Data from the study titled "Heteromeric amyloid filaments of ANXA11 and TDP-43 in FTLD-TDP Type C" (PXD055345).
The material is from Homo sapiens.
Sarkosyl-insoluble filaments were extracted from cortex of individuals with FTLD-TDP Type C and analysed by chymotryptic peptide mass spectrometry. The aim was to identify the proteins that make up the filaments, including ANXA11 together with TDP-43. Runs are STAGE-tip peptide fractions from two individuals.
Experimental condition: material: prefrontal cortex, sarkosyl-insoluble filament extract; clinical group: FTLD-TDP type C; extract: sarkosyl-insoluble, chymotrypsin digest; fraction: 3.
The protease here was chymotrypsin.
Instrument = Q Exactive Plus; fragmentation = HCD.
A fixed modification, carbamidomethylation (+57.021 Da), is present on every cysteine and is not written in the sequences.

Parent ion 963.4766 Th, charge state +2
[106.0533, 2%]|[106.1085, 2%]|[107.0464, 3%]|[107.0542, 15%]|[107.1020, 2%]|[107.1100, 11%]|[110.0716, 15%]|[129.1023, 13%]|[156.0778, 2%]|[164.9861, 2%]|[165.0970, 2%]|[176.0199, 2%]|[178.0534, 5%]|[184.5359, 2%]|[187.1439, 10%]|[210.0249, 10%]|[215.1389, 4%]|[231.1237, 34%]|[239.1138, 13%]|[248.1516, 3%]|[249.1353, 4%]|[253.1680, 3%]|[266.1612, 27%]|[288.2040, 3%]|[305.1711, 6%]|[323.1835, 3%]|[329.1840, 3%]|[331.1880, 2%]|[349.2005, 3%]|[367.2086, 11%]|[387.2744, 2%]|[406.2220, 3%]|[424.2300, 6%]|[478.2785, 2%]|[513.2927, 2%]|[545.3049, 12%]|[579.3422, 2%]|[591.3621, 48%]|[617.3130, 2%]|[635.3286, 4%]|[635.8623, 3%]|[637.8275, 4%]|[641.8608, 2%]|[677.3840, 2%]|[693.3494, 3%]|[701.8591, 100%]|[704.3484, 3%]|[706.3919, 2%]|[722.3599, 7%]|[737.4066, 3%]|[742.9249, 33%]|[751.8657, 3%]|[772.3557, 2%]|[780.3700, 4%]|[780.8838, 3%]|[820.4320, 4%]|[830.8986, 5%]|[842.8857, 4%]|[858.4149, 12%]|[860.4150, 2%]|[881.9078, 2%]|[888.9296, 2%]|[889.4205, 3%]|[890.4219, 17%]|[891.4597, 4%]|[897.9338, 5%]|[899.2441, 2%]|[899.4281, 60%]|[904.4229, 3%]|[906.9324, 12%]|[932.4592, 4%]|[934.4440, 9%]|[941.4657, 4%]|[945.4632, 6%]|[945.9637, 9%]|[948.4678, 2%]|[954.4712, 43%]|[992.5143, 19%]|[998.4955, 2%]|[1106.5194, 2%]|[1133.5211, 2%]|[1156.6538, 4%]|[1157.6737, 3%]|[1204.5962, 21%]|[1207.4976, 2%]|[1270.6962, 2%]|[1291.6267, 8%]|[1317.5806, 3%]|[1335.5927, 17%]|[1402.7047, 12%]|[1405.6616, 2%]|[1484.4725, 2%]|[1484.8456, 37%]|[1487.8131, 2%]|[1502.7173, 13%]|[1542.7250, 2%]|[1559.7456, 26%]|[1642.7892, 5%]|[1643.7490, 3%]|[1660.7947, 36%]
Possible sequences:
#1 KHTGPNSPDTANDGFVRL | 0.99
Modifications: none | Molecular formula: C82H128N26O28 | Calculated monoisotopic mass: 1924.9391 Da | Precursor error: -0.3 ppm | Cleavages seen: 15 of 17 | Observed mass: 1924.939 Da | Order not shown by the fragments: P8-D9, G14-F15
Ions assigned: 899.43 = y17++ | 591.36 = y5+ | 954.47 = precursor-H2O++ | 1660.79 = y16+ | 266.16 = b2+ | 1559.75 = y15+ | 1204.60 = y11+ | 992.51 = y9+ | 890.42 = y17-H2O++ | 1335.59 = b13+ | 110.07 = imm(H) | 239.11 = internal-HT | 1502.72 = y14+ | 367.21 = b3+ | 934.44 = b9+ | 1291.63 = y12+ | 722.36 = b7+ | 424.23 = b4+ | 830.90 = y16++ | 1642.79 = y16-H2O+ | 897.93 = b17++ | 891.46 = y8+ | 820.43 = y7+ | 249.14 = b2-NH3+ | 780.37 = y15++ | 635.33 = b6+ | 406.22 = b4-H2O+ | 704.35 = b7-H2O+ | 248.15 = b2-H2O+ | 1643.75 = y16-NH3+ | 349.20 = b3-H2O+ | 889.42 = b17-NH3++ | 751.87 = y14++ | 288.20 = y2+ | 1317.58 = b13-H2O+ | 387.27 = y3+ | 706.39 = y6+ | 1405.66 = y13+ | 1106.52 = b11+ | 1542.73 = y15-NH3+ | 888.93 = b17-H2O++ | 617.31 = b6-H2O+